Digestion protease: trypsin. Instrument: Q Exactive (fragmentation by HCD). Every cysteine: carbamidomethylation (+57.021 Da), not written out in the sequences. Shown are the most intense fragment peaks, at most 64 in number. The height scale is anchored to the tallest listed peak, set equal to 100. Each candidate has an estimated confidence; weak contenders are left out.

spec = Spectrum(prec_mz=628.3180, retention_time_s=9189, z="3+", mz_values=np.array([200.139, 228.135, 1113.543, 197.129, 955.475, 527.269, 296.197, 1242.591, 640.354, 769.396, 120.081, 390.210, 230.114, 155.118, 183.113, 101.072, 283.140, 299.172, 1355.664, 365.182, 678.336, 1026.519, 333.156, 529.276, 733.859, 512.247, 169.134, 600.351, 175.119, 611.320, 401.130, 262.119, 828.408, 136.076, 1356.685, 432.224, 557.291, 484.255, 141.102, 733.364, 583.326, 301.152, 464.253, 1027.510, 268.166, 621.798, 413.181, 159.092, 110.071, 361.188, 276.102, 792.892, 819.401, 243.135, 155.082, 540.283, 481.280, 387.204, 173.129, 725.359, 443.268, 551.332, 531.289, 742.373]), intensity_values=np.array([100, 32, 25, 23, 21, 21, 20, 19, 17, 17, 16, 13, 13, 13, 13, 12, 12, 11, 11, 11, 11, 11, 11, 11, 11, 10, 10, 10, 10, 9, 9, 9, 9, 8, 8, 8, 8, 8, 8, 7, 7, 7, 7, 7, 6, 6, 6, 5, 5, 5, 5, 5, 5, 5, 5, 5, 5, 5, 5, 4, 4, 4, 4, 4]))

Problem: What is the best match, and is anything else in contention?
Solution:
1. NIATQLESAWELHTNR - 99%

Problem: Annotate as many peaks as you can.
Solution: 101.072: Imm-Q, 110.071: Imm-H, 159.092: Imm-W, 175.119: y1+, 200.139: a2+, 228.135: b2+, 230.114: TQ internal, 243.135: LE internal, 283.140: ATQ-H2O internal, 299.172: b3+, 301.152: ATQ internal, 390.210: y3+, 527.269: y4+, 621.798: y10++, 640.354: y5+, 678.336: y11++, 733.364: y12-H2O++, 733.859: y12-NH3++, 742.373: y12++, 769.396: y6+, 792.892: y13++, 819.401: y14-H2O++, 828.408: y14++, 955.475: y7+, 1026.519: y8+, 1113.543: y9+, 1242.591: y10+, 1355.664: y11+, 1356.685: b12+